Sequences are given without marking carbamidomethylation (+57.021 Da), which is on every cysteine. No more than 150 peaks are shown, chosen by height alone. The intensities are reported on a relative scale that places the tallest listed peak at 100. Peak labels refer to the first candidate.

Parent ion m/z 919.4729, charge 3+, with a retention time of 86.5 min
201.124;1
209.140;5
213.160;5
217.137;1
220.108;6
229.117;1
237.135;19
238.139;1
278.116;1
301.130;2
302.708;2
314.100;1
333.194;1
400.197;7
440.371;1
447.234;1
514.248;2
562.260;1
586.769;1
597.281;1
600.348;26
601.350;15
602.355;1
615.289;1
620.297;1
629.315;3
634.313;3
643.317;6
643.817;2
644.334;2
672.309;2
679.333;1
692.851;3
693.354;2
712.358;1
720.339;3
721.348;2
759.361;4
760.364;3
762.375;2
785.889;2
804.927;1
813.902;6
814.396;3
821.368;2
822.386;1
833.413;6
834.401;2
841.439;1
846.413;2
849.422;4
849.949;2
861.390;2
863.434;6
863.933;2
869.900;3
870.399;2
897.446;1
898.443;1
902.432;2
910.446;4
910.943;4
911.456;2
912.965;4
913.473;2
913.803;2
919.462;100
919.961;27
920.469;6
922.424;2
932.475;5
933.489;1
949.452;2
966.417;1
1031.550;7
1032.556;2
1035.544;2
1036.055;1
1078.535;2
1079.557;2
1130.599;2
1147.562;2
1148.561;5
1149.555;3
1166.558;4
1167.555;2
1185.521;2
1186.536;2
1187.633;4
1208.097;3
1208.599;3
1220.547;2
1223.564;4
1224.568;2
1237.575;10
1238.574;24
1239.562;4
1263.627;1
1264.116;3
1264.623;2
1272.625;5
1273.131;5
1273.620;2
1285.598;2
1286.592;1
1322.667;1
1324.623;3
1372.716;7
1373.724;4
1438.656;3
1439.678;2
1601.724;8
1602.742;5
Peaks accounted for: 634.313 (y_5) | 762.375 (y_6) | 833.413 (y_7) | 932.475 (y_8) | 1031.550 (y_9) | 1130.599 (y_10) | 1187.633 (y_11) | 1372.716 (y_13) | 804.927 (y_15 2+) | 1035.544 (y_19 2+) | 1208.097 (y_22 2+) | 1272.625 (y_23 2+) | 213.160 (b_2) | 1148.561 (b_10) | 1285.598 (b_11) | 643.317 (b_11 2+) | 692.851 (b_12 2+) | 813.902 (b_15 2+) | 863.434 (b_16 2+) | 912.965 (b_17 2+) | 1263.627 (y_23-H2O 2+) | 1264.116 (y_23-NH3 2+) | 712.358 (b_13-H2O 2+) | 643.817 (b_11 2+ isotope) | 693.354 (b_12 2+ isotope) | 863.933 (b_16 2+ isotope) | 913.473 (b_17 2+ isotope) | 1032.556 (y_9 isotope) | 1149.555 (b_10 isotope) | 1208.599 (y_22 2+ isotope) | 1264.623 (y_23-NH3 2+ isotope) | 1273.131 (y_23 2+ isotope) | 1286.592 (b_11 isotope) | 1373.724 (y_13 isotope)
Best match: LVESEEGRFTHVGQGVVVAQQETTR, probability 99%
Modified residues: none
Calculated mass: 2755.3889 Da
Backbone bonds with an ion: 13 of 24
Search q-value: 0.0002
Source protein: Intermediate filament protein ifb-2 (ifb-2, Q19286)
Organism: Caenorhabditis elegans
Measured neutral mass: 2755.397 Da
Order not shown by the fragments: L1-V2, S4-E6, G7-T10, G13-Q14, Q21-R25

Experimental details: Species in the dataset: Caenorhabditis elegans and Homo sapiens. Digested with trypsin. The instrument was Q Exactive HF, and the fragmentation method was HCD.